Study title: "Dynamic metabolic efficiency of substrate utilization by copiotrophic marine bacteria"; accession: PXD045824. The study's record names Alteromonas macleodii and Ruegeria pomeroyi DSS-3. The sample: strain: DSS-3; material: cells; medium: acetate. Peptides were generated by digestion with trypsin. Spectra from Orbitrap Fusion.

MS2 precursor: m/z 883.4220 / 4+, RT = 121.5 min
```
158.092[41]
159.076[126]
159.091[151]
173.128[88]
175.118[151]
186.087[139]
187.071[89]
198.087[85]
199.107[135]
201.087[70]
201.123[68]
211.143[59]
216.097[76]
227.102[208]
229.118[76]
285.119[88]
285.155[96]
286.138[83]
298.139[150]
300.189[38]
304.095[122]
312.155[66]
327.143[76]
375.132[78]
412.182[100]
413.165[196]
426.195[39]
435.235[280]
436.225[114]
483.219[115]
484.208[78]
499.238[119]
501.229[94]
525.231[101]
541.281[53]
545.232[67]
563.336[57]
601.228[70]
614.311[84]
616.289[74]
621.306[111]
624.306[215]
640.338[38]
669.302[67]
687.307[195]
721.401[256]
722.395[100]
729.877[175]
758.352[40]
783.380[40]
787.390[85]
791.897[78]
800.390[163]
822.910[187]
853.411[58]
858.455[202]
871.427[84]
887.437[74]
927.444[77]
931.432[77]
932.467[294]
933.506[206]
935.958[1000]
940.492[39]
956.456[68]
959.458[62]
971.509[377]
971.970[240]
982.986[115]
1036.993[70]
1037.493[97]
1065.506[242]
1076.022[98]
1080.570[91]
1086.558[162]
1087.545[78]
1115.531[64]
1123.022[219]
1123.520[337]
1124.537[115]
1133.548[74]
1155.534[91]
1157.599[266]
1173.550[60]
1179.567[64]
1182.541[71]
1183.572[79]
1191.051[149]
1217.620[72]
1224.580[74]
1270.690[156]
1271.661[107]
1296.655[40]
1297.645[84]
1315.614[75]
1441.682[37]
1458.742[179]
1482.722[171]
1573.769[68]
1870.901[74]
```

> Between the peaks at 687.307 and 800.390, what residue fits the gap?
A gap of 113.083 fits leucine or isoleucine (L/I), residue mass 113.084.

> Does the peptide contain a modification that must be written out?
Negative.

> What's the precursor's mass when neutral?
3529.659 Da [(m/z − 1.00728) × 4].

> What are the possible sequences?
WSAAEAALASGASIDGMAPEADGMIADLHGTKPYR
Match confidence: confident, 99%

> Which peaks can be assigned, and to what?
y1-NH3 158.09
int SA 159.08
imm W 159.09
int SI-CO 173.13
y1 175.12
int AD 187.07
int ASG-H2O 198.09
int PE-CO 199.11
int AE 201.09
int SI 201.12
int ASG 216.10
int PE 227.10
int ID 229.12
int IDG 286.14
int APE 298.14
int DGM 304.10
b3-H2O 327.14
int DGMA 375.13
int PEAD 413.17
y3 435.24
b5 545.23
y4 563.34
int PEADGM 601.23
y17^3+ 624.31
b7-H2O 669.30
b7 687.31
y6 721.40
y13^2+ 729.88
y14^2+ 787.39
b8 800.39
y15^2+ 822.91
b9-H2O 853.41
y7 858.46
b9 871.43
y16^2+ 887.44
y17-NH3^2+ 927.44
y17^2+ 935.96
y19^2+ 1036.99
y19^2+ M+1 1037.49
y20^2+ 1065.51
y9 1086.56
y34^3+ 1115.53
y21^2+ 1123.02
y21^2+ M+1 1123.52
b13-H2O 1155.53
y10 1157.60
b13 1173.55
y22^2+ 1179.57
y11 1270.69
y13 1458.74
y14 1573.77
y17 1870.90

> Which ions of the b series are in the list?
b5, b7, b8, b9 and b13.

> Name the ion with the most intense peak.
m/z 935.958 = y17^2+; the last 17 residues (PEADGMIADLHGTKPYR), charge 2+.

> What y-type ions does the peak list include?
y1, y3, y4, y6, y7, y9, y10, y11, y13, y14, y15, y16, y17, y19, y20, y21, y22 and y34.

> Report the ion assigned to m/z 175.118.
The peak at m/z 175.118 comes from y1, that is, the last residue (R), charge 1+.